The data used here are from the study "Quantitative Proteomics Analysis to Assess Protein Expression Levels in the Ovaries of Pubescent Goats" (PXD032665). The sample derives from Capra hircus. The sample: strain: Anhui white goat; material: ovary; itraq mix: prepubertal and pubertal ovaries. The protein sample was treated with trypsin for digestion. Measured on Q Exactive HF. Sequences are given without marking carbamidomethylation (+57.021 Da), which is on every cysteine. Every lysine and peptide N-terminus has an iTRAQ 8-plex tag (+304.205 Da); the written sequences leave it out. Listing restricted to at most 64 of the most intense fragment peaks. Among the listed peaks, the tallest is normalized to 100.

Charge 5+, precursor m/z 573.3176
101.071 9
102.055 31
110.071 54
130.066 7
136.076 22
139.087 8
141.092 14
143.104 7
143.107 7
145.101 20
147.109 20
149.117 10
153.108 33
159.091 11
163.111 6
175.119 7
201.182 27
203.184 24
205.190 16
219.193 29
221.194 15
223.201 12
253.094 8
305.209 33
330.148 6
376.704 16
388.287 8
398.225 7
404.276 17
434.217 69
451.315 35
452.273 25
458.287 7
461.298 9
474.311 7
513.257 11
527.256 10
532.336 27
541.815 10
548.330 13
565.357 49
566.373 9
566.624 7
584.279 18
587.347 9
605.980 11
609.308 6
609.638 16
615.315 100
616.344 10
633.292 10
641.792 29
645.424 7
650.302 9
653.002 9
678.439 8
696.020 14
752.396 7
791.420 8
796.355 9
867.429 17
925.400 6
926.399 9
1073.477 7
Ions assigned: 451.315 (y1), 565.357 (y2), 678.439 (y3), 452.273 (b1), 752.396 (b3), 376.704 (b3^2), 867.429 (b4), 434.217 (b4^2), 527.256 (b5^2), 584.279 (b6^2), 641.792 (b7^2), 615.315 (b9^3), 653.002 (b10^3), 696.020 (b11^3), 548.330 (y2-NH3), 587.347 (a2), 253.094 (internal HD), 791.420 (internal NDKE), 102.055 (imm(E)), 110.071 (imm(H)), 136.076 (imm(Y)), 159.091 (imm(W)), 305.209 (intact tag)
Sequence: FYHDWNDKEIEVLNK (confidence 99%)
Monoisotopic mass: 2861.5480 Da
Intensity explained: 55%
Bonds covered: 12 of 14
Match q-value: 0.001
Further peaks fit a co-eluting peptide: VQIFEYNENTR (3+, m/z 572.97): 175.119 (y1), 532.336 (b2), 633.292 (y5), 645.424 (b3), 796.355 (y6), 925.400 (y7)